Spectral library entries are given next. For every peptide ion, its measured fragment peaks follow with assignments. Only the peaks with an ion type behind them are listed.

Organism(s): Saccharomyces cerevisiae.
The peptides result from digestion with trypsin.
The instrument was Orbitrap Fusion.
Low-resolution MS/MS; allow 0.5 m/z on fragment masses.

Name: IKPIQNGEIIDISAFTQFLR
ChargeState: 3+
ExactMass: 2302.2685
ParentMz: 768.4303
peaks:
m/z 288.18, Int. 100 y2
m/z 339.41, Int. 95 b3
m/z 435.31, Int. 232 y3
m/z 436.35, Int. 93 y3 isotope
m/z 452.20, Int. 91 b4
m/z 485.29, Int. 181 y8(2+)
m/z 563.34, Int. 357 y4
m/z 580.35, Int. 188 b5
m/z 611.42, Int. 381 b11(2+)
m/z 664.40, Int. 361 y5
m/z 747.21, Int. 518 b14(2+)
m/z 811.56, Int. 1000 y6
m/z 812.48, Int. 406 y6 isotope
m/z 882.51, Int. 363 y7
m/z 969.57, Int. 407 y8
m/z 970.63, Int. 252 y8 isotope
m/z 1082.75, Int. 92 y9
m/z 1095.71, Int. 113 y19(2+)
m/z 1197.71, Int. 81 y10
Est. probability: 0.99